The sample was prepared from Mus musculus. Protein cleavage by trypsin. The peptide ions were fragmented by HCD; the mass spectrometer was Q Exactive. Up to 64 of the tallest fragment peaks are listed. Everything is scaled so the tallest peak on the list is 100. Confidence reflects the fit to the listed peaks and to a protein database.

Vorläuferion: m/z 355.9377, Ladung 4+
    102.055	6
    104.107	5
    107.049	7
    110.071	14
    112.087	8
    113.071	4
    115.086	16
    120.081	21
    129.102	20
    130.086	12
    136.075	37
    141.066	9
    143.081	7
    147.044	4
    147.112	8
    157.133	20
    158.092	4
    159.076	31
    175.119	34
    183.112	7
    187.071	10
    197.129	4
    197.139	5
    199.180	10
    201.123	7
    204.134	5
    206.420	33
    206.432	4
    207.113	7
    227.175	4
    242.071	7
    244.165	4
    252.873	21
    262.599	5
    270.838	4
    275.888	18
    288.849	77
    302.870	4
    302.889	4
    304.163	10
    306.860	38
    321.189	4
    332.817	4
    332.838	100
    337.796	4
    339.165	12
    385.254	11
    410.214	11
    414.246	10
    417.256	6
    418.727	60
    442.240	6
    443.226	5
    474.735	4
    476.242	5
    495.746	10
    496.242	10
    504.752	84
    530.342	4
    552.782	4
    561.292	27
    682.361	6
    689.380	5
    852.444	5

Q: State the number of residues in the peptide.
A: A total of 13 residues.

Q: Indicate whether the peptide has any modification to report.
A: No reportable modification.

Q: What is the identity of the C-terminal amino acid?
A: Arginine, symbol R.

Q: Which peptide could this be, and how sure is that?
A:
1. LDAIGDHERPAAR | 99%

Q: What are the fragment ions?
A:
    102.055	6 immonium E
    104.107	5 none
    107.049	7 none
    110.071	14 immonium H
    112.087	8 immonium R-NH3
    113.071	4 none
    115.086	16 none
    120.081	21 none
    129.102	20 none
    130.086	12 none
    136.075	37 none
    141.066	9 none
    143.081	7 none
    147.044	4 none
    147.112	8 none
    157.133	20 none
    158.092	4 y1-NH3
    159.076	31 none
    175.119	34 y1
    183.112	7 none
    187.071	10 none
    197.129	4 none
    197.139	5 none
    199.180	10 none
    201.123	7 a2
    204.134	5 none
    206.420	33 none
    206.432	4 none
    207.113	7 none
    227.175	4 none
    242.071	7 none
    244.165	4 none
    252.873	21 none
    262.599	5 none
    270.838	4 none
    275.888	18 none
    288.849	77 none
    302.870	4 none
    302.889	4 none
    304.163	10 none
    306.860	38 none
    321.189	4 none
    332.817	4 none
    332.838	100 none
    337.796	4 none
    339.165	12 none
    385.254	11 none
    410.214	11 y7-NH3++
    414.246	10 y4
    417.256	6 none
    418.727	60 y7++
    442.240	6 none
    443.226	5 none
    474.735	4 none
    476.242	5 y8++
    495.746	10 y9-H2O++
    496.242	10 y9-NH3++
    504.752	84 y9++
    530.342	4 none
    552.782	4 none
    561.292	27 y10++
    682.361	6 y6-NH3
    689.380	5 none
    852.444	5 none

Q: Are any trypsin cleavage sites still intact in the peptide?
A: Count: 0.

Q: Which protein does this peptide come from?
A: Xin actin-binding repeat-containing protein 1 (Xirp1, O70373), residues 103 to 115.

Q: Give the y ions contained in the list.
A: y1, y4, y7, y8, y9 and y10.

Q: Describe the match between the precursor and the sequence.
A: The m/z should be 355.9377 in theory, so the error is -0.1 ppm.